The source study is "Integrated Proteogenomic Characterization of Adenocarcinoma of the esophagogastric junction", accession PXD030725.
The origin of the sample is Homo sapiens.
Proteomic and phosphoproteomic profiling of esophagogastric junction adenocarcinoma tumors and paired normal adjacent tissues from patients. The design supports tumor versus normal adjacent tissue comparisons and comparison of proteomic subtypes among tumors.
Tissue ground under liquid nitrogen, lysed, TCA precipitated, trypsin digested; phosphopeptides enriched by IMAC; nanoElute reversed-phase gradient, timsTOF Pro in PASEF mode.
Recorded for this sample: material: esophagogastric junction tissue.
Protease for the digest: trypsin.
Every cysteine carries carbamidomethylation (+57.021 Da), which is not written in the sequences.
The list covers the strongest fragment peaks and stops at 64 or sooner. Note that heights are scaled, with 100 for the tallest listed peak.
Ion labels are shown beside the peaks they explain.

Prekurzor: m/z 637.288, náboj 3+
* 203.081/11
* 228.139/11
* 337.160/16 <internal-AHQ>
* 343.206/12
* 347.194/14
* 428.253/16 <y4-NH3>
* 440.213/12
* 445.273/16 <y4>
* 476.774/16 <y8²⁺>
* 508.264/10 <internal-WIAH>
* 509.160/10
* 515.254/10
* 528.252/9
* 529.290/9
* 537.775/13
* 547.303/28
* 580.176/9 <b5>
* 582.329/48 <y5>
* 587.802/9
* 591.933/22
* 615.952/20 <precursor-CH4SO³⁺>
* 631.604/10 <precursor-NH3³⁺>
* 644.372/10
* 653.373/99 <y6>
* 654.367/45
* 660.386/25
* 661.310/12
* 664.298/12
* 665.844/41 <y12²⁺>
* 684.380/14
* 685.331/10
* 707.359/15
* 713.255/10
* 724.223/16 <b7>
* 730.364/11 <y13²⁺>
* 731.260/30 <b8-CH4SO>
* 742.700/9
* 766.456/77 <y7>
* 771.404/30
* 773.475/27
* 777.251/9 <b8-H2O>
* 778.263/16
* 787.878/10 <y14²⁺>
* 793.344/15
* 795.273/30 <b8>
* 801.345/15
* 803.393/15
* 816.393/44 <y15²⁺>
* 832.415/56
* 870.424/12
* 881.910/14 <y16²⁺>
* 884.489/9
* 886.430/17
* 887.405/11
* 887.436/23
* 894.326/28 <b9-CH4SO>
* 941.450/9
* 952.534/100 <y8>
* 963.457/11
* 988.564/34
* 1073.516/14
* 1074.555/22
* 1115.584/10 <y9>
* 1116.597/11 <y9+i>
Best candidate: M[Oxidation]MGDEGSAYWIAHQAVK
Match probability: 95%
Other contenders: MM[Oxidation]GDEGSAYWIAHQAVK - 5%
The peaks do not settle the modification site.
Chemical formula: C83H124N22O26S2
Calculated mass: 1908.8499 Da
Share of listed intensity explained: 51%
Bond coverage: 12 of 16
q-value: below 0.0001
Precursor neutral mass: 1908.842 Da
Order not shown by the fragments: G6-S7, Q14-K17